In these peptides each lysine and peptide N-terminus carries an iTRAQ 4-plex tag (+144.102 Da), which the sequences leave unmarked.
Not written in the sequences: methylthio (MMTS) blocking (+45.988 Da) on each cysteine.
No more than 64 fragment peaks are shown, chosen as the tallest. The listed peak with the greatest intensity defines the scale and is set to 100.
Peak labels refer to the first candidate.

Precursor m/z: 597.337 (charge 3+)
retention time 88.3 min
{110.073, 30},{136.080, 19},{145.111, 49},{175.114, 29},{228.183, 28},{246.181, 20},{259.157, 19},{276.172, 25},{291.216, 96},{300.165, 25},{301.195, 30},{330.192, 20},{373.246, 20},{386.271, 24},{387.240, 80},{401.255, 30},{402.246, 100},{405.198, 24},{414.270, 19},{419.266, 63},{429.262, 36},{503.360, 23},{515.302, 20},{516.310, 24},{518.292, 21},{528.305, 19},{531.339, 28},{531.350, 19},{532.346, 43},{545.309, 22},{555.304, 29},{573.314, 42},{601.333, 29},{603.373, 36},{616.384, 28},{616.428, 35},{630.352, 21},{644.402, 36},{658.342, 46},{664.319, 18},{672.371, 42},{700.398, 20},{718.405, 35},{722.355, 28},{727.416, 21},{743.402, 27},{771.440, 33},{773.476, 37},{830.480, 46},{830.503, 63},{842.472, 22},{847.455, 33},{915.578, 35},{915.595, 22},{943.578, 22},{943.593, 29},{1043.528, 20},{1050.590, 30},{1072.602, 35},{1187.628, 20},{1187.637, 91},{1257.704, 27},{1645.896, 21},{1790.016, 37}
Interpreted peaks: y1 291.216; y2 419.266; y6 847.455; y10 2+ 630.352; b1 259.157; b2 531.350; b4 773.476; b4 2+ 387.240; b5 830.503; b6 943.578; b8 1187.637; y2-NH3 402.246; y5-H2O 700.398; b7-NH3 2+ 528.305; a2 503.360; a3 616.428
ID: NKLEGLEDALQK (0.90)
PTMs: only the fixed ones
Theoretical neutral mass: 1789.0311 Da
Cleavages seen: 8 of 11
Residues the ladder does not order: L3-E4, E7-D8, A9-L10

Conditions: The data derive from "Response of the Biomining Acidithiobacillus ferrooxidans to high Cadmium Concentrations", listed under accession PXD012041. The sample is from Acidithiobacillus ferrooxidans ATCC 53993. The study asks how the biomining acidophile Acidithiobacillus ferrooxidans ATCC 53993 copes with high cadmium concentrations. Cells grown without cadmium, cells adapted to 100 mM CdSO4 and cells given a 60 min shock in 75 mM CdSO4 were compared by iTRAQ 4-plex quantitative proteomics. The three labelled samples were pooled into one mix, which was injected three times as technical replicates. Conditions of this sample: strain: ATCC 53993; material: cells; itraq mix: control (114), adapted to 100 mM CdSO4 (115), 60 min shock in 75 mM CdSO4 (116). The proteins were cleaved with trypsin. MS/MS acquired on TripleTOF 5600.